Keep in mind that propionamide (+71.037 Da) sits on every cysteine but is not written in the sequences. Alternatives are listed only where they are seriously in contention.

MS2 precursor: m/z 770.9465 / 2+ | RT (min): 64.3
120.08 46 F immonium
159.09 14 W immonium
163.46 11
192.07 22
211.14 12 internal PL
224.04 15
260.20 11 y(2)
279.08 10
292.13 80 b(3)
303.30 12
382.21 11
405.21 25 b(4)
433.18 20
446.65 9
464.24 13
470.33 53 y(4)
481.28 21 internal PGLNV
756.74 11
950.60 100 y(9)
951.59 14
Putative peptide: SGFLWPGLNVPLIK
Confidence in the match: 0.90
Molecular formula: C76H117N17O17; Calculated mass: 1539.8813 Da; Precursor mass error: -1.9 ppm; Share of listed intensity explained: 71%; Bond coverage: 5 of 13; From protein: Small ribosomal subunit protein uS5m (Mrps5, Q99N87); Position in protein: 139-152; Organism: Mus musculus; Precursor neutral mass: 1539.878 Da; Order not shown by the fragments: S1-F3, P6-V10, P11-L12, I13-K14

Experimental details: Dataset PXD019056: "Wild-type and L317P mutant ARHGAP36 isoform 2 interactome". Sample organism: Mus musculus. Experimental condition: strain: NIH-3T3; material: fibroblast cells; treatment: retroviral transduction of ARHGAP36-LAP; time: 24 hours after transduction; medium: DMEM with 10% calf serum; extract: LAP tandem affinity purification (anti-GFP and S-protein beads), on-bead digest. Digestion protease: trypsin.